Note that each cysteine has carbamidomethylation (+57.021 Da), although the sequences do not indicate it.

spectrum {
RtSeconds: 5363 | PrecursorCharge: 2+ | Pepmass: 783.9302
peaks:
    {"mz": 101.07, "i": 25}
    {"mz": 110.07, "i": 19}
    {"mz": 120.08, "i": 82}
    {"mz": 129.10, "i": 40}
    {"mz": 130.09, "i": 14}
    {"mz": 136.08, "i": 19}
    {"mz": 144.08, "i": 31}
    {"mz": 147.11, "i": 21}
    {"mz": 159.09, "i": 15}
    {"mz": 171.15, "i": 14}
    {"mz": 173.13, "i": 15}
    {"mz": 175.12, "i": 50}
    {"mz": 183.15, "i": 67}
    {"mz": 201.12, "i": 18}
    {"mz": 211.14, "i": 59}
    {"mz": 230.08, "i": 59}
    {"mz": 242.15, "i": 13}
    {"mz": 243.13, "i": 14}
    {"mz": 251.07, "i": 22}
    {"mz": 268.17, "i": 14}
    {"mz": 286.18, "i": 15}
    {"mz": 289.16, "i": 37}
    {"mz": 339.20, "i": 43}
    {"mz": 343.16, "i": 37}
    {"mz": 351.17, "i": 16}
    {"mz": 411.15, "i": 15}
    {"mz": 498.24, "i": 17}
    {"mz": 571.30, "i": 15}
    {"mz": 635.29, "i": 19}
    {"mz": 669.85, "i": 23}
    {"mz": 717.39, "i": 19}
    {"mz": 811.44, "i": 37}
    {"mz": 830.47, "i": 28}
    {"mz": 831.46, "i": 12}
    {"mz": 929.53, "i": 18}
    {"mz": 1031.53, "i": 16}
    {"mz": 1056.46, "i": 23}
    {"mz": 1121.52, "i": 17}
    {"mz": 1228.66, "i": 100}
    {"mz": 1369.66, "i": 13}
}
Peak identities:
1228.66,y11
183.15,a2
211.14,b2
175.12,y1
339.20,b3
289.16,y2
343.16,LDN internal
830.47,y7
101.07,imm. Q
669.85,y12-H2O²⁺
717.39,y6
929.53,y8
Shortlist:
#1 PIQPSDVLSLLDNR: confident, 99%
PTMs: none
Theoretical neutral mass: 1565.8413 Da
Mass error: +2.9 ppm
Bonds covered: 7 of 13
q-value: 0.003
Observed mass: 1565.846 Da
Specificity: one end was not made by the enzyme

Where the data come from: The sample is from Homo sapiens. Recorded for this sample: strain: VCaP; material: prostate cancer cell line. The protease used was trypsin. Instrument and fragmentation method: Q Exactive Plus, HCD.